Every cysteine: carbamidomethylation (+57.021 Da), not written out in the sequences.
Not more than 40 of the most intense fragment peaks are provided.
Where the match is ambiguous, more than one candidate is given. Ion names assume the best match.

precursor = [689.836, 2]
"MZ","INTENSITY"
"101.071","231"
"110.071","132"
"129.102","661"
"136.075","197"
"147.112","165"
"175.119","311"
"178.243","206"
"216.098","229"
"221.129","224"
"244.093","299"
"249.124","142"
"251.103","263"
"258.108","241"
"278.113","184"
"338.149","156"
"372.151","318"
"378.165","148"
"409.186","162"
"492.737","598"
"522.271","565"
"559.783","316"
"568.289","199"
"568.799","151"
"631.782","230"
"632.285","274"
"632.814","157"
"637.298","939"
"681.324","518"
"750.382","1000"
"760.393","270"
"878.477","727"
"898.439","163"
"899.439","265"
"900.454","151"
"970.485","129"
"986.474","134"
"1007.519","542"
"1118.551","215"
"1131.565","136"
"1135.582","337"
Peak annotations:
101.07	imm(Q)
175.12	y1
216.10	a2
244.09	b2
258.11	int EQ
338.15	y2
372.15	b3
409.19	y3
522.27	y4
559.78	y9-NH3(2+)
568.29	y9(2+)
632.81	y10(2+)
637.30	y5
681.32	parent-NH3(2+)
750.38	y6
878.48	y7
970.49	b8
1007.52	y8
1118.55	y9-NH3
1135.58	y9
Call: NEQEKIDIAM[Dioxidation]R
Certainty: very likely
Mods: dioxidation on M10 | Calculated monoisotopic mass: 1377.6558 Da | Share of listed intensity explained: 62% | Cleavages seen: 10 of 10 | Protein's organism: Prevotella intermedia | Measured neutral mass: 1377.657 Da | Residues whose order the peaks leave open: none

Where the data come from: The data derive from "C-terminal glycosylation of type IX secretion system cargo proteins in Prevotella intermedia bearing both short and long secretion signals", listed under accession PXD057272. Sample from Prevotella intermedia ATCC 25611 = DSM 20706. Sample conditions: strain: ATCC 25611; medium: brain-heart infusion and tryptic soy broth with hemin, vitamin K and cysteine; time: 24 h growth. For digestion, trypsin was used. The instrument used was Orbitrap Fusion Lumos.